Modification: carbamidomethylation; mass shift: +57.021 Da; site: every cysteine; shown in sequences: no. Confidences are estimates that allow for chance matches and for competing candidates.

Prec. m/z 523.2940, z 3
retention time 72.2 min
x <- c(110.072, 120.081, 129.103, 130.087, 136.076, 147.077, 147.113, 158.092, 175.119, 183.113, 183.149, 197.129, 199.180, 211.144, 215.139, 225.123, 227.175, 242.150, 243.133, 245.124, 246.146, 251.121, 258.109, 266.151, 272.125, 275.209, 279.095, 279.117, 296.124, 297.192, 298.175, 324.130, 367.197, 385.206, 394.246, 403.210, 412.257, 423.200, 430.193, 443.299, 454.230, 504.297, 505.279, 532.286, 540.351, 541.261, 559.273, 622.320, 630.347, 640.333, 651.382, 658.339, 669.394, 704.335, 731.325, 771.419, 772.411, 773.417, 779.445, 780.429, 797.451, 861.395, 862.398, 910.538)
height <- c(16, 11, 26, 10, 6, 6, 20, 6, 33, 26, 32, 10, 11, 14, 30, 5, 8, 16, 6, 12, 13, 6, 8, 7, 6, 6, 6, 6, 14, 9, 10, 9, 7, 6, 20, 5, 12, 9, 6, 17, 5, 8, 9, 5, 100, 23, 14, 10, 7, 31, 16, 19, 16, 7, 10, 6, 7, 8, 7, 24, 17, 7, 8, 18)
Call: PLSSSSVLQEPPAKK (prob. 99%)
Formula: C69H118N18O23
Theoretical neutral mass: 1566.8617 Da
Precursor mass error: -1.0 ppm
Order not fixed by the main ion series: P1-L2, P12-A13
Ions assigned: y1-H2O at 129.103; y1-NH3 at 130.087; y1 at 147.113; a2 at 183.149; b2 at 211.144; internal LQ at 242.150; internal QE at 258.109; internal PPA at 266.151; y2 at 275.209; internal PAK at 297.192; b3 at 298.175; b4-H2O at 367.197; b4 at 385.206; internal PPAK at 394.246; y4 at 443.299; b5-H2O at 454.230; y5 at 540.351; b6-H2O at 541.261; b6 at 559.273; a7 at 630.347; b7-H2O at 640.333; y6-H2O at 651.382; b7 at 658.339; y6 at 669.394; b8 at 771.419; y7-H2O at 779.445; y7-NH3 at 780.429; y7 at 797.451; y8 at 910.538

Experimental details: Sample from Homo sapiens. Method study testing whether an ultra-tolerant (±500 Da) Sequest database search can assign the many unmatched MS/MS spectra in shotgun proteomics as peptides carrying known or unknown modifications. A deep HEK293T cell proteome dataset, fractionated into 12 fractions each acquired twice, served as test data. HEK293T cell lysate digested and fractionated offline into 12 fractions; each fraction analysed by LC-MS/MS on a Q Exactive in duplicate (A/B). Experimental condition: strain: HEK293T; material: cells; method: Q Exactive, data-dependent MS/MS. Peptides were produced with trypsin as the protease. Fragmentation was done with HCD.